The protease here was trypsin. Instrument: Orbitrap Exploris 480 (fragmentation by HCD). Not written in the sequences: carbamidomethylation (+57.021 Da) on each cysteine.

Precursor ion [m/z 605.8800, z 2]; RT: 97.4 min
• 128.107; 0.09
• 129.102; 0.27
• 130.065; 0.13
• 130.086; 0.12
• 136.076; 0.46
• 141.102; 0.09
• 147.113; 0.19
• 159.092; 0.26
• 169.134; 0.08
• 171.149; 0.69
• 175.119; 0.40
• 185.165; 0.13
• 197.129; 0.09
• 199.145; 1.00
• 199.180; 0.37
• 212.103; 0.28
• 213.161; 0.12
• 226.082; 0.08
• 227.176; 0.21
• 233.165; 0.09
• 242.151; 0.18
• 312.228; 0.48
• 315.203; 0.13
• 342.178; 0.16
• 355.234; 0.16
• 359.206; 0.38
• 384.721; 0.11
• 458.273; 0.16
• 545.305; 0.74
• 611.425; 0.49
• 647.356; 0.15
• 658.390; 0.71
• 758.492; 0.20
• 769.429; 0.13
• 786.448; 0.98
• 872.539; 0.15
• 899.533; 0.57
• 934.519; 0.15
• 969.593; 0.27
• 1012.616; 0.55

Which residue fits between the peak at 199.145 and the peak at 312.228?
The spacing comes out at 113.083. That corresponds to leucine or isoleucine (L/I), residue mass 113.084.

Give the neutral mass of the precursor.
The expression (m/z − 1.00728) × 2 evaluates to 1209.745 Da.

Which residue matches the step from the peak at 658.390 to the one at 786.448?
The two peaks differ by 128.058; this matches glutamine (Q), residue mass 128.059.

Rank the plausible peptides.
VVLLQISVPSR
Confidence in the match: almost certain

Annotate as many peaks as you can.
int VP-CO = 169.134; a2 = 171.149; y1 = 175.119; int VL-CO = 185.165; int VP = 197.129; b2 = 199.145; int LL-CO = 199.180; int VL = 213.161; int LL = 227.176; int LQ = 242.151; b3 = 312.228; y3-NH3 = 342.178; int LLQ = 355.234; y3 = 359.206; y7-H2O^2 = 384.721; y4 = 458.273; y5 = 545.305; y6 = 658.390; y7-NH3 = 769.429; y7 = 786.448; y8 = 899.533; y9 = 1012.616
Probably mixed in: ENPNFPILIR, 2+, precursor 606.84. Ions: y5 = 611.425; y6 = 758.492; y7 = 872.539; y8 = 969.593